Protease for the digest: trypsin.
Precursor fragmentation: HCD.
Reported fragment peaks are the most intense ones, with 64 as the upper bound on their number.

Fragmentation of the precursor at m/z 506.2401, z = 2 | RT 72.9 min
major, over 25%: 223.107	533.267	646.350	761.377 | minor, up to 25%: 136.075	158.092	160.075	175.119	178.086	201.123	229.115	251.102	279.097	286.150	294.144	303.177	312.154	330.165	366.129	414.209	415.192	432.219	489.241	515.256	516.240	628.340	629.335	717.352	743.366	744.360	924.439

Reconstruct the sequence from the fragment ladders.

The neutral mass is 1010.466 Da for the 2+ precursor at m/z 506.2401.

y ladder as read from the C-terminus, with water plus a proton (19.018) as the base:
y1 175.119: +156.101 = R
y 303.177: +128.058 = a gap that may be Q, or A + G (this step gives no order)
y 432.219: +129.042 = E
y 533.267: +101.048 = T
y 646.350: +113.083 = L/I
y 761.377: +115.027 = D
y 924.439: +163.062 = Y
Step from the final y ion to the whole peptide (MH+): 87.03 = S

b ions: N-terminus first, starting mass one proton (1.007):
b2 251.102: +250.095 = a gap that may be C + F, or S + Y (this step gives no order)
b3 366.129: +115.027 = D

The steps fix SYDLTE(128.058 Da)R, where a mass stands for residues that they leave open. Any L could be I.

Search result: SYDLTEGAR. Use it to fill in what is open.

The gap of 128.058 is GA, calculated 128.059.
Peptide mass: 1010.467 Da (calculated).

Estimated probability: 0.99
Peak assignments: 175.119 is y1 +R, 303.177 is y3 +GA, 432.219 is y4 +E, 533.267 is y5 +T, 646.350 is y6 +L, 761.377 is y7 +D, 924.439 is y8 +Y, 251.102 is b2 +SY, 366.129 is b3 +D, 158.092 is y1-NH3, 286.150 is y3-NH3, 414.209 is y4-H2O, 415.192 is y4-NH3, 515.256 is y5-H2O, 516.240 is y5-NH3, 628.340 is y6-H2O, 743.366 is y7-H2O, 223.107 is a2, 279.097 is YD internal, 312.154 is DLT-H2O internal, 330.165 is DLT internal, 136.075 is imm(Y)